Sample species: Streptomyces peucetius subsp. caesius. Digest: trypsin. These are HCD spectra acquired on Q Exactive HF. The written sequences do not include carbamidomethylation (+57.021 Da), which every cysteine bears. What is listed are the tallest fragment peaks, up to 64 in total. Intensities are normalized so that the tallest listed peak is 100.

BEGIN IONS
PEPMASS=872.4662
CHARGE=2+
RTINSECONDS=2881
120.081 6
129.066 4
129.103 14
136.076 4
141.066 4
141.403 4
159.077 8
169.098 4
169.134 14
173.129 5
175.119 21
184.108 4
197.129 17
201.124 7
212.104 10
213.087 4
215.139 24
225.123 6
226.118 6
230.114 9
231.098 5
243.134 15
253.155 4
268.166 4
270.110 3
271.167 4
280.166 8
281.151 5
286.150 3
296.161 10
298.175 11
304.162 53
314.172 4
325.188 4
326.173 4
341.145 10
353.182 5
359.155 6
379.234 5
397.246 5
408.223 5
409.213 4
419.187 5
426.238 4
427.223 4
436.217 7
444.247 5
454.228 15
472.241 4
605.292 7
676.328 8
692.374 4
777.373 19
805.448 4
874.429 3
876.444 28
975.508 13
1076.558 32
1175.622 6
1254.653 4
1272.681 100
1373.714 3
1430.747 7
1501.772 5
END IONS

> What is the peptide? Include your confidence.
ELAGTPVTVVTASVDER
How sure: confident
Other contenders: none close

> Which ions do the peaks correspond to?
129.066 (internal AG) | 141.066 (internal GT-H2O) | 159.077 (internal GT) | 169.134 (internal PV-CO) | 173.129 (internal VT-CO) | 175.119 (y1) | 197.129 (internal PV) | 201.124 (internal VT) | 212.104 (internal AGT-H2O) | 215.139 (a2) | 225.123 (b2-H2O) | 230.114 (internal AGT) | 243.134 (b2) | 280.166 (internal TPV-H2O) | 286.150 (y2-H2O) | 296.161 (b3-H2O) | 298.175 (internal TPV) | 304.162 (y2) | 314.172 (b3) | 353.182 (b4-H2O) | 397.246 (internal PVTV) | 419.187 (y3) | 444.247 (a5) | 454.228 (b5-H2O) | 472.241 (b5) | 605.292 (y5) | 676.328 (y6) | 777.373 (y7) | 876.444 (y8) | 975.508 (y9) | 1076.558 (y10) | 1175.622 (y11) | 1254.653 (y12-H2O) | 1272.681 (y12) | 1373.714 (y13) | 1430.747 (y14) | 1501.772 (y15)

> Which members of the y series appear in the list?
y1, y2, y3, y5, y6, y7, y8, y9, y10, y11, y12, y13, y14 and y15.

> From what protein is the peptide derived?
Uracil phosphoribosyltransferase (upp, A0ABY6IB11), residues 172 to 188.

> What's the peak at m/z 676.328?
Ion: y6. m/z: 676.328. Corresponds to the last 6 residues (ASVDER), charge 1+.